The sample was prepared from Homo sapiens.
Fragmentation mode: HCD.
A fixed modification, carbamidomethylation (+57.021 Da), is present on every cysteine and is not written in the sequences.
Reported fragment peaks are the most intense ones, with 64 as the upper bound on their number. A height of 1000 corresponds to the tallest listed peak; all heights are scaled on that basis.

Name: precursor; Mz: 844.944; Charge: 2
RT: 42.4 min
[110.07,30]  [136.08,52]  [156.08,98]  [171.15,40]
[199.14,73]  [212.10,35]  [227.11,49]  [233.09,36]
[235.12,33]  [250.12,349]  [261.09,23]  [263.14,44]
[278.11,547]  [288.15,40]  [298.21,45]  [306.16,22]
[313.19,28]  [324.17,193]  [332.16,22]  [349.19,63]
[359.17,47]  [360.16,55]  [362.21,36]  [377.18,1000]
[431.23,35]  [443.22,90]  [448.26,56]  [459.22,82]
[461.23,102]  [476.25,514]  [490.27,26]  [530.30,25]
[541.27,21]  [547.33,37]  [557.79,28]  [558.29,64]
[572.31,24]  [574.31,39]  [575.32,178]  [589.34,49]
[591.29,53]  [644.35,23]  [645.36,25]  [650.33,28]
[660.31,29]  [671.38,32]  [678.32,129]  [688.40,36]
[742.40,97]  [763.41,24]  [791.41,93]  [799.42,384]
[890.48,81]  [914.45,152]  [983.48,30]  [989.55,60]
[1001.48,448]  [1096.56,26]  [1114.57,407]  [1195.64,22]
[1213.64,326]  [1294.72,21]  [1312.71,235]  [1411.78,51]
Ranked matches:
  NYVVVLSDGPALHPAH (prob. 0.99)
Chemical formula: C77H117N21O22
Calculated mass: 1687.8682 Da
Intensity explained: 88%
Backbone bonds with an ion: 14 of 15
Protein: Cytoplasmic protein NCK2 (NCK2, O43639)
Residues: 250-265
Species: Homo sapiens
Neutral mass: 1687.873 Da
Residues whose order the peaks leave open: N1-Y2
Assignments:
mz,ion
110.07,imm. H
136.08,imm. Y
156.08,y1
171.15,internal-VV-CO
199.14,internal-VV
227.11,y2
235.12,internal-HP
250.12,a2
261.09,b2-NH3
263.14,internal-YV
278.11,b2
298.21,internal-VVV
306.16,y3-H2O
324.17,y3
349.19,a3
359.17,b3-H2O
360.16,b3-NH3
362.21,internal-YVV
377.18,b3
443.22,y4-H2O
448.26,a4
459.22,b4-NH3
461.23,y4
476.25,b4
547.33,a5
557.79,y11²⁺
558.29,b5-NH3
574.31,y5
575.32,b5
645.36,y6
671.38,b6-NH3
688.40,b6
742.40,y7
799.42,y8
914.45,y9
983.48,y10-H2O
1001.48,y10
1096.56,y11-H2O
1114.57,y11
1195.64,y12-H2O
1213.64,y12
1312.71,y13
1411.78,y14